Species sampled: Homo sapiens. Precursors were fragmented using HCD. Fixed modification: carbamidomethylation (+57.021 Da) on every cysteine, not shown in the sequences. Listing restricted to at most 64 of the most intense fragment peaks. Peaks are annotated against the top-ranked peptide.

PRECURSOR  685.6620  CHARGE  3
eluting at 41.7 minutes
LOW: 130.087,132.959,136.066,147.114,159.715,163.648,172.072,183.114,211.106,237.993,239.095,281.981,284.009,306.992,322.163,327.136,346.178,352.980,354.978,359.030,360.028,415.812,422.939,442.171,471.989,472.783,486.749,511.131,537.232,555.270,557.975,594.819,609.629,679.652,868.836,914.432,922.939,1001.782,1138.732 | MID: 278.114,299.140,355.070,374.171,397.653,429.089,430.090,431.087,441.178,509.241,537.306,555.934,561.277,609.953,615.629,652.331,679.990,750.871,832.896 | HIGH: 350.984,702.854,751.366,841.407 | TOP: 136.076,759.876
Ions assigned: 147.114 y1; 472.783 y9(2+); 537.306 y10(2+); 594.819 y11(2+); 652.331 y12(2+); 702.854 y13(2+); 759.876 y14(2+); 841.407 y15(2+); 561.277 y15(3+); 922.939 y16(2+); 615.629 y16(3+); 211.106 b2; 374.171 b3; 537.232 b4; 130.087 y1-NH3; 750.871 y14-H2O(2+); 751.366 y14-NH3(2+); 832.896 y15-NH3(2+); 914.432 y16-NH3(2+); 183.114 a2; 346.178 a3; 509.241 a4; 679.652 parent-H2O(3+); 679.990 parent-NH3(3+); 278.114 int YN; 299.140 int YY-CO; 327.136 int YY; 441.178 int YYN; 136.076 Imm-Y
Match: (pyro)-QVYYNTDDEREGGSVLVK
Match confidence: confident, 99%
Error: +2.4 ppm
Bonds covered: 9 of 17
Neutral mass: 2053.964 Da
Residues whose order the peaks leave open: Q1-V2, R10-V17